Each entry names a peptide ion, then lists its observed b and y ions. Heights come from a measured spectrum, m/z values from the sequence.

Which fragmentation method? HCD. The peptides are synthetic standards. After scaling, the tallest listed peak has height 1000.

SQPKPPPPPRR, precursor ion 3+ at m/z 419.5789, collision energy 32
- 175.119,226 <y1>
- 216.098,184 <b2>
- 263.166,42 <y4(2+)>
- 269.653,11 <b5(2+)>
- 311.693,283 <y5(2+)>
- 318.179,20 <b6(2+)>
- 360.219,462 <y6(2+)>
- 408.746,1000 <y7(2+)>
- 428.273,44 <y3>
- 472.793,46 <y8(2+)>
- 521.319,121 <y9(2+)>
- 525.326,73 <y4>
- 538.298,16 <b5>
- 622.378,204 <y5>
- 719.431,104 <y6>
- 816.484,87 <y7>

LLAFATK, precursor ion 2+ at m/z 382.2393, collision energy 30
- 147.113,73 <y1>
- 227.175,208 <b2>
- 248.160,166 <y2>
- 298.213,19 <b3>
- 319.198,157 <y3>
- 325.697,13 <y6(2+)>
- 466.266,154 <y4>
- 537.303,1000 <y5>
- 650.387,375 <y6>

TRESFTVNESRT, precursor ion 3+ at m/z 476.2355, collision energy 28
- 120.066,11 <y1>
- 237.619,15 <b4(2+)>
- 246.624,2 <y4(2+)>
- 258.156,13 <b2>
- 276.167,19 <y2>
- 303.646,67 <y5(2+)>
- 311.153,12 <b5(2+)>
- 353.180,70 <y6(2+)>
- 361.677,114 <b6(2+)>
- 363.199,264 <y3>
- 387.199,10 <b3>
- 403.704,5 <y7(2+)>
- 411.211,12 <b7(2+)>
- 468.233,6 <b8(2+)>
- 474.231,96 <b4>
- 492.241,240 <y4>
- 532.754,16 <b9(2+)>
- 576.270,2 <b10(2+)>
- 606.284,1000 <y5>
- 621.299,241 <b5>
- 654.321,15 <b11(2+)>
- 705.353,239 <y6>
- 722.347,513 <b6>
- 806.400,24 <y7>
- 821.415,113 <b7>
- 935.458,15 <b8>

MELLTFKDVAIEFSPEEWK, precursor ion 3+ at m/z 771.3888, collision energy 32
- 147.113,97 <y1>
- 261.090,872 <b2>
- 333.192,466 <y2>
- 344.669,217 <y5(2+)>
- 374.174,491 <b3>
- 388.185,47 <y6(2+)>
- 462.235,170 <y3>
- 487.258,67 <b4>
- 489.752,46 <b8(2+)>
- 539.286,33 <b9(2+)>
- 574.805,19 <b10(2+)>
- 588.306,70 <b5>
- 631.347,22 <b11(2+)>
- 688.330,1000 <y5>
- 735.375,57 <b6>
- 775.362,559 <y6>
- 789.396,67 <y13(2+)>
- 862.930,18 <y14(2+)>
- 913.454,43 <y15(2+)>
- 922.430,733 <y7>
- 969.996,48 <y16(2+)>
- 978.496,218 <b8>
- 1026.538,71 <y17(2+)>
- 1051.473,610 <y8>
- 1077.565,182 <b9>
- 1091.059,17 <y18(2+)>
- 1148.602,432 <b10>
- 1164.557,231 <y9>
- 1235.594,141 <y10>
- 1261.686,80 <b11>
- 1334.663,42 <y11>
- 1390.729,46 <b12>
- 1449.690,96 <y12>
- 1577.785,28 <y13>

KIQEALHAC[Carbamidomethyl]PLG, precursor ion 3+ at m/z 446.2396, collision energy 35
- 185.626,5 <b3(2+)>
- 189.123,29 <y2>
- 242.186,69 <b2>
- 250.147,10 <b4(2+)>
- 285.666,7 <b5(2+)>
- 286.176,22 <y3>
- 342.208,15 <b6(2+)>
- 370.245,41 <b3>
- 410.737,633 <b7(2+)>
- 446.256,646 <b8(2+)>
- 499.287,53 <b4>
- 526.271,1000 <b9(2+)>
- 570.325,31 <b5>
- 574.798,25 <b10(2+)>
- 683.409,144 <b6>
- 820.468,33 <b7>
- 891.505,53 <b8>
- 1051.535,9 <b9>

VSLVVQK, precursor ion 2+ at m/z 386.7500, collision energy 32
- 147.113,837 <y1>
- 187.108,545 <b2>
- 275.171,690 <y2>
- 300.192,634 <b3>
- 374.240,937 <y3>
- 399.260,205 <b4>
- 473.308,618 <y4>
- 586.392,527 <y5>
- 673.424,1000 <y6>

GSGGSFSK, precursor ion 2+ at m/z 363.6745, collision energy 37
- 145.061,583 <b2>
- 147.113,655 <y1>
- 202.082,246 <b3>
- 234.145,1000 <y2>
- 381.213,281 <y3>
- 468.245,197 <y4>
- 525.267,257 <y5>
- 582.288,568 <y6>

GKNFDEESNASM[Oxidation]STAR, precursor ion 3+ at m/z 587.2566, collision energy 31
- 175.119,134 <y1>
- 186.124,253 <b2>
- 246.156,131 <y2>
- 291.139,126 <y5(2+)>
- 300.167,69 <b3>
- 334.655,192 <y6(2+)>
- 347.204,197 <y3>
- 370.174,86 <y7(2+)>
- 410.677,23 <b7(2+)>
- 427.195,20 <y8(2+)>
- 434.236,946 <y4>
- 447.235,112 <b4>
- 454.193,19 <b8(2+)>
- 546.733,127 <b10(2+)>
- 562.262,192 <b5>
- 581.271,785 <y5>
- 668.303,1000 <y6>
- 691.305,165 <b6>
- 739.340,374 <y7>
- 820.347,180 <b7>
- 853.383,133 <y8>
- 907.379,158 <b8>
- 940.415,68 <y9>
- 1021.422,196 <b9>
- 1092.459,81 <b10>

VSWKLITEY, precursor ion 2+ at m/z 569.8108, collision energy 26
- 182.081,1000 <y1>
- 187.108,430 <b2>
- 311.124,131 <y2>
- 364.229,6 <b6(2+)>
- 373.187,20 <b3>
- 412.171,220 <y3>
- 414.753,35 <b7(2+)>
- 476.761,84 <y7(2+)>
- 479.274,83 <b8(2+)>
- 501.282,56 <b4>
- 520.277,32 <y8(2+)>
- 525.255,28 <y4>
- 614.366,129 <b5>
- 638.340,39 <y5>
- 727.450,294 <b6>
- 766.435,111 <y6>
- 828.498,193 <b7>
- 952.514,353 <y7>
- 957.540,330 <b8>
- 1039.546,233 <y8>

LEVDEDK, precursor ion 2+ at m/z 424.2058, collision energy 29
- 147.113,392 <y1>
- 243.134,462 <b2>
- 262.140,271 <y2>
- 342.202,53 <b3>
- 391.182,226 <y3>
- 457.229,24 <b4>
- 506.209,312 <y4>
- 605.278,1000 <y5>
- 734.320,526 <y6>

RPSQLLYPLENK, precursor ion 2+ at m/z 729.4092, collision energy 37
- 147.113,246 <y1>
- 254.161,40 <b2>
- 261.156,530 <y2>
- 341.193,33 <b3>
- 348.214,91 <b6(2+)>
- 390.198,126 <y3>
- 429.745,101 <b7(2+)>
- 469.252,88 <b4>
- 478.272,45 <b8(2+)>
- 495.287,11 <y8(2+)>
- 503.282,43 <y4>
- 582.336,319 <b5>
- 600.335,245 <y5>
- 695.420,649 <b6>
- 763.398,47 <y6>
- 858.483,1000 <b7>
- 876.483,12 <y7>
- 955.536,38 <b8>
- 1068.620,172 <b9>
- 1197.663,241 <b10>
- 1311.706,60 <b11>

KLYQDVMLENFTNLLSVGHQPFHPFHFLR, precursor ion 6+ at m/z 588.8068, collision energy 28
- 175.119,511 <y1>
- 218.139,119 <y3(2+)>
- 242.186,101 <b2>
- 286.669,111 <y4(2+)>
- 288.203,154 <y2>
- 405.250,153 <b3>
- 408.729,579 <y6(2+)>
- 435.271,190 <y3>
- 477.259,167 <y7(2+)>
- 488.255,164 <y11(3+)>
- 507.262,253 <y12(3+)>
- 533.308,137 <b4>
- 540.284,147 <y13(3+)>
- 569.295,554 <y14(3+)>
- 572.330,389 <y4>
- 599.319,387 <y9(2+)>
- 606.990,223 <y15(3+)>
- 648.335,1000 <b5>
- 663.349,91 <y10(2+)>
- 682.699,73 <y17(3+)>
- 716.381,75 <y18(3+)>
- 719.399,257 <y5>
- 731.878,155 <y11(2+)>
- 747.404,592 <b6>
- 760.389,526 <y12(2+)>
- 809.923,122 <y13(2+)>
- 816.452,932 <y6>
- 853.439,493 <y14(2+)>
- 878.444,326 <b7>
- 909.981,211 <y15(2+)>
- 953.510,95 <y7>
- 966.523,89 <y16(2+)>
- 991.528,127 <b8>
- 1023.545,115 <y17(2+)>